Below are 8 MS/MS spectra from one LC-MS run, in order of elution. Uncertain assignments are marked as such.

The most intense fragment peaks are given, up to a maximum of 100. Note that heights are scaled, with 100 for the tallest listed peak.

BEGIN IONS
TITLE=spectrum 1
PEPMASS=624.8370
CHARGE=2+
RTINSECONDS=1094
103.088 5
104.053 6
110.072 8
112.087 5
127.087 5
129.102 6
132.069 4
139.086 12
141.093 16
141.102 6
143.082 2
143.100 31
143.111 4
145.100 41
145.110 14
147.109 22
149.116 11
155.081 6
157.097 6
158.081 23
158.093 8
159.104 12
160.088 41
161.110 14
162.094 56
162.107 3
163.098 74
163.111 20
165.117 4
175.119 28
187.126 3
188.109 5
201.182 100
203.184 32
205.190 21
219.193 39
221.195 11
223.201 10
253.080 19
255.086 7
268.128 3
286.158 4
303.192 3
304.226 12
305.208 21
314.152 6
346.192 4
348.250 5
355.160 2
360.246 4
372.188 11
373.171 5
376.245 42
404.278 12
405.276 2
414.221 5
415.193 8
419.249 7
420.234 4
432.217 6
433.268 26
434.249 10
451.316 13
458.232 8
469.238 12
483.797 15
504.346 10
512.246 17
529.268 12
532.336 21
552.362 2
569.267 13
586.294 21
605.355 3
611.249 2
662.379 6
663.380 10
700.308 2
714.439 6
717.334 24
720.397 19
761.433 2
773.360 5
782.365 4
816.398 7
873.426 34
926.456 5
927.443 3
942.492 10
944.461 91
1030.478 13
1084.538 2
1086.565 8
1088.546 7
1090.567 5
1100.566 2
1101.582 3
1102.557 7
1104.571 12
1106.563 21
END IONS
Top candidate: [iTRAQ8plex]-AGVMGPP[Oxidation]GSR [70%]; or something unlisted [30%]
Assigned peaks: y1 175.119, y4 432.217, y5 529.268, y6 586.294, y7 717.334, y8 816.398, y9 873.426, b1 376.245, b2 433.268, b3 532.336, b4 663.380, b5 720.397, y1-NH3 158.093, y4-NH3 415.193, y5-NH3 512.246, y6-NH3 569.267, y7-NH3 700.308, a1 348.250, a2 405.276, a3 504.346, int(GPP[Oxidation]) 268.128, int(PP[Oxidation]GS) 355.160, imm. M 104.053, imm. R-NH3 112.087, tag ion 305.208

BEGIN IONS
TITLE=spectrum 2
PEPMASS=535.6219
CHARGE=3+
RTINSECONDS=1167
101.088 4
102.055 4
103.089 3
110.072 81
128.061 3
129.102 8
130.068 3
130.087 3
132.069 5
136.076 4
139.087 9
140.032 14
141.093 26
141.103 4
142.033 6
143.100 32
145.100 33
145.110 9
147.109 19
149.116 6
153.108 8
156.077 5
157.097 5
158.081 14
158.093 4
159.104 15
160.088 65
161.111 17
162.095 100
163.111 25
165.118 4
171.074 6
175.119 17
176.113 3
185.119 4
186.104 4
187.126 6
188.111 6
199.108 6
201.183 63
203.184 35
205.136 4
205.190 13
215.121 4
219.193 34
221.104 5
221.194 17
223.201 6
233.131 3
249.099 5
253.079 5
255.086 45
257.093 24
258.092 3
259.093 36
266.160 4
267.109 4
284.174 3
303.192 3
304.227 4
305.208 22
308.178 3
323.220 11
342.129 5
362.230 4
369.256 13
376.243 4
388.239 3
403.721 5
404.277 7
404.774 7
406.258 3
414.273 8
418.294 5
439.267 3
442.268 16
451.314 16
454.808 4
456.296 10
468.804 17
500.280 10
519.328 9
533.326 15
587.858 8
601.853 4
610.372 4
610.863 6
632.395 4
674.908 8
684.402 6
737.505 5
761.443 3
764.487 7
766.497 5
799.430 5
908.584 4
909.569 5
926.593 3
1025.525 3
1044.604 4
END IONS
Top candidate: [iTRAQ8plex]-HHPEDVEPALR with an M+1 precursor [60%]; or something unlisted [40%]
Assigned peaks: y1 175.119, y4 456.296, y6 684.402, y7 799.430, y9 1025.525, b1 442.268, y1-NH3 158.093, y4-NH3 439.267, a1 414.273, imm. E 102.055, imm. H 110.072

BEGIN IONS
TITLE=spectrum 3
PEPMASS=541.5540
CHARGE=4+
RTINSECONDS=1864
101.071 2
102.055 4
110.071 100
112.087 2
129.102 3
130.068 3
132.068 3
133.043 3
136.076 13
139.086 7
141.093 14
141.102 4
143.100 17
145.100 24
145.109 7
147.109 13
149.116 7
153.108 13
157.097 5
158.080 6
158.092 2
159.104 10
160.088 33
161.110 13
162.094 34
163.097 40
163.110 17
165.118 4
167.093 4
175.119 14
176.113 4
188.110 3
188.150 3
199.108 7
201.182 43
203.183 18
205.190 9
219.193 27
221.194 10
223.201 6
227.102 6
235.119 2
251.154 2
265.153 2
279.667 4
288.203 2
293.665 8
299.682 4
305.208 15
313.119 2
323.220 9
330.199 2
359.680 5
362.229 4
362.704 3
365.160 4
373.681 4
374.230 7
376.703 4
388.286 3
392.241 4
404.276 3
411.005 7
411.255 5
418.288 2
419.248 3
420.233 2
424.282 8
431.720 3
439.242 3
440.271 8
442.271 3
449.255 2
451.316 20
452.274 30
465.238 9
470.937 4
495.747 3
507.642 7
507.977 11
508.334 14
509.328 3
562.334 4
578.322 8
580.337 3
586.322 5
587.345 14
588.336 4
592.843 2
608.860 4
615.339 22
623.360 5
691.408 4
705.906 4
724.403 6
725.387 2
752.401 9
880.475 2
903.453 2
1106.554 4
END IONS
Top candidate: [iTRAQ8plex]-FYHPEK[iTRAQ8plex]EDGK[iTRAQ8plex] with an M+1 precursor [99%]
Intensity explained: 31% | Taxon: Homo sapiens
Assigned peaks: y1 451.316, y2 508.334, y3 623.360, y5++ 592.843, b1 452.274, b2 615.339, b3 752.401, b3++ 376.703, b6++ 705.906, b6+++ 470.937, a1 424.282, a2 587.345, a3 724.403, imm. E 102.055, imm. H 110.071, imm. Y 136.076, tag ion 305.208

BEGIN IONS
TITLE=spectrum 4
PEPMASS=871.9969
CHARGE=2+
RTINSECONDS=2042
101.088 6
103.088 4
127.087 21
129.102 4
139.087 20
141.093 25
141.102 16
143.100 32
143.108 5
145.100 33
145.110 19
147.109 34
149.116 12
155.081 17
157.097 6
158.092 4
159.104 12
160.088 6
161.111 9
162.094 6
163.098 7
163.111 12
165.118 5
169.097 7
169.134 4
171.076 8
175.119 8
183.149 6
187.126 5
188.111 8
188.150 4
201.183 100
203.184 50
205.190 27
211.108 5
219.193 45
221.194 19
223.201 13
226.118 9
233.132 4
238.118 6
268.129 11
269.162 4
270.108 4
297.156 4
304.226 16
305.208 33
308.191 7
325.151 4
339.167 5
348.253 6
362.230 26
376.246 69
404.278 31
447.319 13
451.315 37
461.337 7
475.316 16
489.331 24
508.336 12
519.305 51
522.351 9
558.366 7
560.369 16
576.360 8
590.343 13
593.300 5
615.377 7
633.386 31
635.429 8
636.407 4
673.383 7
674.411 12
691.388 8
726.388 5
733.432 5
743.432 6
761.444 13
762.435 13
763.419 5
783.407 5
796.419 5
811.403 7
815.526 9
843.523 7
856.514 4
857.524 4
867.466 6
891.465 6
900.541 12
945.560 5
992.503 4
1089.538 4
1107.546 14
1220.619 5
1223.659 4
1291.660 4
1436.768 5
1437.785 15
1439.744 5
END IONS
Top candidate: [iTRAQ8plex]-VDATAETDLAK[iTRAQ8plex] with an M+1 precursor [99%]
Intensity explained: 18% | Taxon: Homo sapiens
Assigned peaks: y1 451.315, y2 522.351, y3 635.429, y9 1223.659, b1 404.278, b2 519.305, b3 590.343, b4 691.388, b6 891.465, b7 992.503, b8 1107.546, b9 1220.619, b10 1291.660, y4-NH3 733.432, b4-H2O 673.383, b8-H2O 1089.538, tag ion 305.208

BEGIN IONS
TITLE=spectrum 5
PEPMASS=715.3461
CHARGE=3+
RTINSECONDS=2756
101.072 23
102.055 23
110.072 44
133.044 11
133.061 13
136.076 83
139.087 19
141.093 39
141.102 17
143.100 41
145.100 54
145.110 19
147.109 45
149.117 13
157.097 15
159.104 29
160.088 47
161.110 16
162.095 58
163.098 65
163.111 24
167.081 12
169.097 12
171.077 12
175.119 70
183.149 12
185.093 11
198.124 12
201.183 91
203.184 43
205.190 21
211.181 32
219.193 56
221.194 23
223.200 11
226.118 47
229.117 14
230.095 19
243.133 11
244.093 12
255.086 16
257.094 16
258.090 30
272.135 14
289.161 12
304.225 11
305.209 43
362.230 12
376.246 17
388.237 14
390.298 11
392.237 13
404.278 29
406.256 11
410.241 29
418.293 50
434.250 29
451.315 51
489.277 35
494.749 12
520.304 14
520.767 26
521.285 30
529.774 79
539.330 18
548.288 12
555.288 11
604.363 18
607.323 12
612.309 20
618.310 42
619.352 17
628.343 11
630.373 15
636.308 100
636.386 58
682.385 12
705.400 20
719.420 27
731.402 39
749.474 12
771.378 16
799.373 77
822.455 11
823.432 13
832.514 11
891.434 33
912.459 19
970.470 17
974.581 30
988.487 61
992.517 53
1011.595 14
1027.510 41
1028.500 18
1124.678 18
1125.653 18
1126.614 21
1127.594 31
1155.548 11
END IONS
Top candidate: [iTRAQ8plex]-TDDYLDQPC[Carbamidomethyl]LETVNR with an M+1 precursor [99%]
Intensity explained: 27% | Taxon: Homo sapiens
Assigned peaks: y1 175.119, y2 289.161, y3 388.237, y4 489.277, y5 618.310, y6 731.402, y7 891.434, y8 988.487, y8++ 494.749, b1 406.256, b2 521.285, b3 636.308, b4 799.373, b5 912.459, b7 1155.548, y2-NH3 272.135, y8-H2O 970.470, a4 771.378, imm. Q 101.072, imm. E 102.055, imm. C(cam) 133.044, imm. Y 136.076

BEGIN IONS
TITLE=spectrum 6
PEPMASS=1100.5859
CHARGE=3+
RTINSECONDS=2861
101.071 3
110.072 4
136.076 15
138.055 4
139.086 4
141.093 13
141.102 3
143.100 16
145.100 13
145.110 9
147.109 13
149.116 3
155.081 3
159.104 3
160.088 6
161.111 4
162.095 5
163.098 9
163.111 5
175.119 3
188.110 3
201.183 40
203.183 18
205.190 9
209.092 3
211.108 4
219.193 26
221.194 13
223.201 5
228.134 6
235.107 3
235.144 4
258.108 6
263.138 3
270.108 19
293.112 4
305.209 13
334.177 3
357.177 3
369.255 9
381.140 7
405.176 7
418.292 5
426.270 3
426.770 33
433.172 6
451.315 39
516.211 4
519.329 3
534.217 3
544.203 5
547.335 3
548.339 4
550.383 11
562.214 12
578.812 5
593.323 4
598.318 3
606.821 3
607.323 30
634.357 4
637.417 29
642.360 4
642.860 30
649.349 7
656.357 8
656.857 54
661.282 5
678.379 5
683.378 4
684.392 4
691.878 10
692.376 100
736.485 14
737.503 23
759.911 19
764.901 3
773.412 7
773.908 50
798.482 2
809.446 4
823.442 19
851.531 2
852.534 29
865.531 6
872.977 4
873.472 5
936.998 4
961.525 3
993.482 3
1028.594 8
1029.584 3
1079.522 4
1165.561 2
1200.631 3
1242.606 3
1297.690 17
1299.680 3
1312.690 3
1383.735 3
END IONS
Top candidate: [iTRAQ8plex]-K[iTRAQ8plex]DGSC[Carbamidomethyl]GVAYVVQEPGDYEVSVK[iTRAQ8plex] with an M+1 precursor [99%]
Intensity explained: 61% | Taxon: Homo sapiens
Assigned peaks: y1 451.315, y2 550.383, y3 637.417, y4 736.485, y5 865.531, y6 1028.594, y8 1200.631, y9 1297.690, y9++ 649.349, b1 737.503, b1++ 369.255, b2 852.534, b2++ 426.770, b5++ 578.812, b6++ 607.323, b7 1312.690, b7++ 656.857, b8 1383.735, b8++ 692.376, b9++ 773.908, b10++ 823.442, b11++ 872.977, b12++ 936.998, b6-H2O++ 598.318, b8-H2O++ 683.378, b9-H2O++ 764.901, int(PG) 155.081, int(VQ) 228.134, int(AY) 235.107, int(YV-CO) 235.144, int(QE) 258.108, int(YV) 263.138, int(PGD) 270.108, int(YE) 293.112, int(VAY) 334.177, int(VQE) 357.177, int(PGDY) 433.172, int(PGDYE) 562.214, int(PGDYEV) 661.282, imm. Q 101.071, imm. Y 136.076, tag ion 305.209, b11++ 13C 873.472

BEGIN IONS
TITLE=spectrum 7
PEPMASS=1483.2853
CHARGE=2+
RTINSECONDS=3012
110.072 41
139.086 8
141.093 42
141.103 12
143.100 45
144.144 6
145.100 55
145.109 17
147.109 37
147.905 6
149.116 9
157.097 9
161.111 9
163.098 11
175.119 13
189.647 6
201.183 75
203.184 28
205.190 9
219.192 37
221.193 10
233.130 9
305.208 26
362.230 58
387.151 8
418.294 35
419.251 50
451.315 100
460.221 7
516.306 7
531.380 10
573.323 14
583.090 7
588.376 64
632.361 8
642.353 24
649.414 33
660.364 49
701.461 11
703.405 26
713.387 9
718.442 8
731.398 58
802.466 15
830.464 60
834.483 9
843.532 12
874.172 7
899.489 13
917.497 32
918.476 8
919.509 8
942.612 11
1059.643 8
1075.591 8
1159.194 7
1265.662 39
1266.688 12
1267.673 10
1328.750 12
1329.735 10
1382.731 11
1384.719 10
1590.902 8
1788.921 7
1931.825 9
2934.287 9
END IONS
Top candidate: [iTRAQ8plex]-GGPGSAVSPYPTFNPSSDVAALHK[iTRAQ8plex] with an M+1 precursor [98%]
Intensity explained: 48% | Taxon: Homo sapiens
Assigned peaks: y1 451.315, y2 588.376, y3 701.461, y5 843.532, y6 942.612, y10 1328.750, b1 362.230, b2 419.251, b3 516.306, b4 573.323, b5 660.364, b6 731.398, b7 830.464, b8 917.497, b5-H2O 642.353, b6-H2O 713.387, b8-H2O 899.489, a5 632.361, a6 703.405, a7 802.466, int(PSSD) 387.151, int(PTFN) 460.221, imm. H 110.072

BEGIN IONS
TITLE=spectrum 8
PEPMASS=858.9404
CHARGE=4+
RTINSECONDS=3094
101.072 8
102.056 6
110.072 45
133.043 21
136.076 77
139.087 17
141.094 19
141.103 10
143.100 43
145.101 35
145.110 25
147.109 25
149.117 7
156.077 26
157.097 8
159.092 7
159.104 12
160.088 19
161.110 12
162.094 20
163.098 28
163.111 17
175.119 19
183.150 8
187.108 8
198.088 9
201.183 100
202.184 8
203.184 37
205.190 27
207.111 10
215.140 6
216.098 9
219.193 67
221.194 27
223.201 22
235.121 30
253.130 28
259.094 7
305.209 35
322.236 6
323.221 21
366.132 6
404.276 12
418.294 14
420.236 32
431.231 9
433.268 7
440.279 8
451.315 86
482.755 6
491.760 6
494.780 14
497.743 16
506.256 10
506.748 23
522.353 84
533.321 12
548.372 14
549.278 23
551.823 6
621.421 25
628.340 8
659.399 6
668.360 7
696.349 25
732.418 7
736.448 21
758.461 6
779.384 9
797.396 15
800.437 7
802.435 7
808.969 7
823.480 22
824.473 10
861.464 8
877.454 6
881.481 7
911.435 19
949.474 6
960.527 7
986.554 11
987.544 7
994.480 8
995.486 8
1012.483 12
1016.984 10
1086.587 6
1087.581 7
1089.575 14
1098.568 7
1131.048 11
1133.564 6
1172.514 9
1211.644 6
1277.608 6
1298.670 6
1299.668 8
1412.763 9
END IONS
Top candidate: [iTRAQ8plex]-DEFTNTC[Carbamidomethyl]PSDK[iTRAQ8plex]EVEIAYSDVAK[iTRAQ8plex] with an M+2 precursor [99%]
Intensity explained: 34% | Taxon: Homo sapiens
Assigned peaks: y1 451.315, y2 522.353, y3 621.421, y4 736.448, y5 823.480, y6 986.554, b1 420.236, b2 549.278, b3 696.349, b4 797.396, b5 911.435, b6 1012.483, b7 1172.514, b12++ 1016.984, b14++ 1131.048, b4-H2O 779.384, b6-H2O 994.480, a3 668.360, int(PSDK[iTRAQ8plex]) 732.418, int(PSDK[iTRAQ8plex]E) 861.464, int(PSDK[iTRAQ8plex]EV) 960.527, imm. E 102.056, imm. C(cam) 133.043, imm. Y 136.076, tag ion 305.209, b6-H2O 13C 995.486

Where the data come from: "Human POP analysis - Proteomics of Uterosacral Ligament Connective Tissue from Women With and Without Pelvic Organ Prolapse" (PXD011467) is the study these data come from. The sample material stems from Homo sapiens. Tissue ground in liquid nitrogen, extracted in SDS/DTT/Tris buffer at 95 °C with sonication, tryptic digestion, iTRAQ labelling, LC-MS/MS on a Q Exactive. Sample conditions: material: uterosacral ligament connective tissue. Proteins were digested with trypsin. The experiment used Q Exactive as its mass spectrometer.